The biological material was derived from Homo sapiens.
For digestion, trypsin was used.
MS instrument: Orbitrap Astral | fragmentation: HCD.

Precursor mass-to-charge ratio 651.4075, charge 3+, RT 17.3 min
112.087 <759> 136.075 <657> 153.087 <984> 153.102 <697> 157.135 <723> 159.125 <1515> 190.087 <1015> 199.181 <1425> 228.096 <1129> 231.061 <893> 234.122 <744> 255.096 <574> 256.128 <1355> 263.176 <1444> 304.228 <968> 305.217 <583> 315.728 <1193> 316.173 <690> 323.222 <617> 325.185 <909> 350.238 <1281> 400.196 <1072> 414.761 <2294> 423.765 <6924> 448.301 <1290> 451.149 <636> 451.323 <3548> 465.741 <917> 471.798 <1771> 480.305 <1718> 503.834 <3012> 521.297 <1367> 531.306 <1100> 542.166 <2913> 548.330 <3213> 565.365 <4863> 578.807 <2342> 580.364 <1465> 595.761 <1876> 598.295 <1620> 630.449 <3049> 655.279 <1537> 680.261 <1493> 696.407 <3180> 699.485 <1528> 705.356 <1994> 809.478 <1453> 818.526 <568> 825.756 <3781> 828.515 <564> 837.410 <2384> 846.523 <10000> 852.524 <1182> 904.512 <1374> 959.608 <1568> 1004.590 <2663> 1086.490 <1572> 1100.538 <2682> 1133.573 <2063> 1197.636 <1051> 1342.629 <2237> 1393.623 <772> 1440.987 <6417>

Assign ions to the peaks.
- tag ion, 305.22
- y1, 451.32
- y2-NH3, 548.33
- y2, 565.37
- b3, 630.45
- y3, 696.41
- b4-H2O, 699.49
- y4, 809.48
- a5, 818.53
- b5-H2O, 828.52
- b5, 846.52
- b6, 959.61

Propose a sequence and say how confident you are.
[TMTpro]-LVLSELLAIMNK[TMTpro] [high, 99%]